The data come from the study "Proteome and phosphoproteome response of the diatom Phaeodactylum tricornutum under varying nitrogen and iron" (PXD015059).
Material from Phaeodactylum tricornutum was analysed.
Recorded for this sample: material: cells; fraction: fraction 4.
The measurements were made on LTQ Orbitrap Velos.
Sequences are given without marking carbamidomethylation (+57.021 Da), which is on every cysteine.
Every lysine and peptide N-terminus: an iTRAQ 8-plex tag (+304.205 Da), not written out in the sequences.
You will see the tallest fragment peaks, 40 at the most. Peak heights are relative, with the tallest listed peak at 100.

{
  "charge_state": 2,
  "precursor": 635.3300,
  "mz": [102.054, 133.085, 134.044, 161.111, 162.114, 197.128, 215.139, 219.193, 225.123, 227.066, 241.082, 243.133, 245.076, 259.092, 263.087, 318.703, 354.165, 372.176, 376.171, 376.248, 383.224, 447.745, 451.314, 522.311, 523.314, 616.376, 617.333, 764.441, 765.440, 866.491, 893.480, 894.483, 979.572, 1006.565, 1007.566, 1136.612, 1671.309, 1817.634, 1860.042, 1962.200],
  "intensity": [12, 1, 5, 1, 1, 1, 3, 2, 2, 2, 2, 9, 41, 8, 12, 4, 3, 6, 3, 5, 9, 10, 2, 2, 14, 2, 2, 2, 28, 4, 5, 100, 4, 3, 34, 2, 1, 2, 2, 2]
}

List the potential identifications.
AFIEEIED, very strong

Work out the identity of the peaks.
Imm-E (102.054) | y1+ (134.044) | internal IE-CO (215.139) | internal IE-H2O (225.123) | internal EE-H2O (241.082) | internal IE (243.133) | y2-H2O+ (245.076) | internal EE (259.092) | y2+ (263.087) | internal IEE-H2O (354.165) | internal IEE (372.176) | y3+ (376.171) | b1+ (376.248) | b2+ (523.314) | b4+ (765.440) | a5+ (866.491) | b5+ (894.483) | a6+ (979.572) | b6+ (1007.566) | b7+ (1136.612)

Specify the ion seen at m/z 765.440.
The identity of the m/z 765.440 peak is b4+: the first 4 residues (AFIE), charge 1+.

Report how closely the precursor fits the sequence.
We calculate m/z 635.3294, so the error is +0.9 ppm.

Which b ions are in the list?
b1, b2, b4, b5, b6 and b7.